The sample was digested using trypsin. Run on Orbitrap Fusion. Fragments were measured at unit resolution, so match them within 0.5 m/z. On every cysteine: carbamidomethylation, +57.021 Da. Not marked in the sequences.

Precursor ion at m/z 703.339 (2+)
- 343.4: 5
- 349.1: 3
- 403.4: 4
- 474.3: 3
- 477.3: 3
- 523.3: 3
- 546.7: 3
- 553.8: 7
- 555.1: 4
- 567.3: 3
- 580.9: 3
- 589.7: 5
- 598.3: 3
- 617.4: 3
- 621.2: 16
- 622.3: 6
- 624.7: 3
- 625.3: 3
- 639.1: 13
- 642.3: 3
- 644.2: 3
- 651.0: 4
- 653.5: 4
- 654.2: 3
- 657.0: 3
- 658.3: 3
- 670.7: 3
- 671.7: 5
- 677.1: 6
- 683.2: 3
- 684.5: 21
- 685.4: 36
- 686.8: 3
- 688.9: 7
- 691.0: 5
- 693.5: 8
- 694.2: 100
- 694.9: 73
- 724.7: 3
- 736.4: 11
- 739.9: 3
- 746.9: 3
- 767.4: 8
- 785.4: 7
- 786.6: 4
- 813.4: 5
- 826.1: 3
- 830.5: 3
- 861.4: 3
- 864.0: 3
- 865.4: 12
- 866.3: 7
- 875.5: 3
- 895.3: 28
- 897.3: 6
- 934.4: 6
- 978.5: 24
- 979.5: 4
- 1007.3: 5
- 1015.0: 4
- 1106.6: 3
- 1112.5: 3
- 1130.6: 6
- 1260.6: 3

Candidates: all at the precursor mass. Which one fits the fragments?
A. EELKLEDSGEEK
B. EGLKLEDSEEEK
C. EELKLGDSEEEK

Answer: B

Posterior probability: 95%
Peak labels: 523.3 = b5-H2O, 553.8 = y9(2+), 639.1 = y11(2+), 653.5 = b6-NH3, 694.2 = precursor-H2O(2+), 736.4 = y6, 767.4 = b7-H2O, 785.4 = b7, 786.6 = b7 iso1, 865.4 = y7, 866.3 = y7 iso1, 978.5 = y8, 979.5 = y8 iso1, 1106.6 = y9, 1112.5 = b10-H2O, 1130.6 = b10